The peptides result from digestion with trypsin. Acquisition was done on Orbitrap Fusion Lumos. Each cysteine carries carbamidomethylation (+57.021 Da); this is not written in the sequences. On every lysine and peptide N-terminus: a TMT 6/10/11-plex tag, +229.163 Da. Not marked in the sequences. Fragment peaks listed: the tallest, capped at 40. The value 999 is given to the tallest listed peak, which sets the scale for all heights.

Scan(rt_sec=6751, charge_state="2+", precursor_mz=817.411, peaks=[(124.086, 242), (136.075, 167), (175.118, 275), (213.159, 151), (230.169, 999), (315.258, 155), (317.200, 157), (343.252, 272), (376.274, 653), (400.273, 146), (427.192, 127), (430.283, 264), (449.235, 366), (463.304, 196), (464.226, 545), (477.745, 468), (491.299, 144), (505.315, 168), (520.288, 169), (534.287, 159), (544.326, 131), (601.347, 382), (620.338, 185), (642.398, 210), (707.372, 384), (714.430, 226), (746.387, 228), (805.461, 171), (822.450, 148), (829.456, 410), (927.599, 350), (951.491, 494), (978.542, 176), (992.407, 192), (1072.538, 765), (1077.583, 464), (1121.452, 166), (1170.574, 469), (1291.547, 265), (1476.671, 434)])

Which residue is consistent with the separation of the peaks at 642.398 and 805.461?
Peak-to-peak difference 163.063; matches tyrosine (Y), residue mass 163.063.

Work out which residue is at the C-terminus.
Arginine (R).

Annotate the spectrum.
y1 +R 175.118
y4 +MAS 464.226
y8 992.407
y9 +E 1121.452
y11 +GL 1291.547
b1 +L 343.252
b2 +G 400.273
b4 +LE 642.398
b5 +Y 805.461
b8 +SYD 1170.574
a1 315.258
Y immonium 136.075
cleaved tag 230.169

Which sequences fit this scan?
LGLEYSYDMASR, probability 99%

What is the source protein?
Phospholipase B-like (PLBD1, A0ABI7ZFE1), residues 440 to 451.

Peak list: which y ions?
y1, y4, y8, y9 and y11.

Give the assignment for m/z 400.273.
m/z: 400.273 | Ion: b2 | Description: the first 2 residues (LG), charge 1+

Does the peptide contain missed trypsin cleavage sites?
There are none.